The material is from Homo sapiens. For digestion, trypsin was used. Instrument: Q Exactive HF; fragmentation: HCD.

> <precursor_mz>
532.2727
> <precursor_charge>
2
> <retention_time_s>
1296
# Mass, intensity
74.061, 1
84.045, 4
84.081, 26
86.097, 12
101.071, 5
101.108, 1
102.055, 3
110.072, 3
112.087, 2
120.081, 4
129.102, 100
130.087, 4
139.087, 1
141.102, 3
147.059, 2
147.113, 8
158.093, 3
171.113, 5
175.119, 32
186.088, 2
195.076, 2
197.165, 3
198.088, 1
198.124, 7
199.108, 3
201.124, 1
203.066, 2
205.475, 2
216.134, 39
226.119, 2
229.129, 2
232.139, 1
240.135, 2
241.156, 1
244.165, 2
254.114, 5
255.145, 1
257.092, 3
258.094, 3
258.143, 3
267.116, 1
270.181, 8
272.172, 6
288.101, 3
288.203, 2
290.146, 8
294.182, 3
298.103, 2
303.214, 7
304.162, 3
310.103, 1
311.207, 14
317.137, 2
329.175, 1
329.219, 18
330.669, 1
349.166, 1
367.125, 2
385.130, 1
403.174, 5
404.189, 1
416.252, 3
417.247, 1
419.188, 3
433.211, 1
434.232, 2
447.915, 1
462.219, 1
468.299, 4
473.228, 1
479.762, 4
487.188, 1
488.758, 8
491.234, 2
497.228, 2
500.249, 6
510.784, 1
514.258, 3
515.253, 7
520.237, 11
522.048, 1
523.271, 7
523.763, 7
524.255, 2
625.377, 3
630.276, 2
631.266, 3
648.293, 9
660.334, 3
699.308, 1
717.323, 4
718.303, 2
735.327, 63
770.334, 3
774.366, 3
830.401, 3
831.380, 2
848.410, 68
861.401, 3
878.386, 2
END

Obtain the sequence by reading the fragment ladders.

The precursor ion at m/z 532.2727 carries charge 2+, so its neutral mass is 1062.531 Da.

y-ion series, C-terminus onward, starting at 19.018 (water plus a proton):
y1 175.119: +156.101 = R
y2 290.146: +115.027 = D
y3 419.188: +129.042 = E
y4 520.237: +101.049 = T
y5 648.293: +128.056 = Q
y6 735.327: +87.034 = S
y7 848.410: +113.083 = L/I
Interval from the last y ion to the full peptide (MH+): 215.13 = possibly K + S (order not shown)

Start at 1.007 (a proton) and follow the b series from the N-terminus:
b2 216.134: +215.127 = possibly K + S (order not shown)
b3 329.219: +113.085 = L/I
b4 416.252: +87.033 = S

Reading, N- to C-terminus: (215.127 Da)LSQTEDR (unresolved stretches are given as masses). Each L may be isoleucine.

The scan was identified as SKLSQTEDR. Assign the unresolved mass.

- SK: calculated 215.127, observed 215.127
Total: 1062.531 Da calculated, 1062.531 Da from the precursor.

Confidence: near certain, 99%
Ion assignments: y1 at 175.119; y2 at 290.146; y3 at 419.188; y4 at 520.237; y5 at 648.293; y6 at 735.327; y7 at 848.410; y8(2+) at 488.758; b2 at 216.134; b3 at 329.219; b4 at 416.252; y1-NH3 at 158.093; y5-NH3 at 631.266; y6-H2O at 717.323; y6-NH3 at 718.303; y7-H2O at 830.401; y7-NH3 at 831.380; b2-H2O at 198.124; b2-NH3 at 199.108; b3-H2O at 311.207; parent-H2O(2+) at 523.271; parent-NH3(2+) at 523.763; LS internal at 201.124; immonium T at 74.061; immonium E-H2O at 84.045; immonium K-NH3 at 84.081; immonium L/I at 86.097; immonium Q at 101.071; immonium K at 101.108; immonium E at 102.055; immonium R-NH3 at 112.087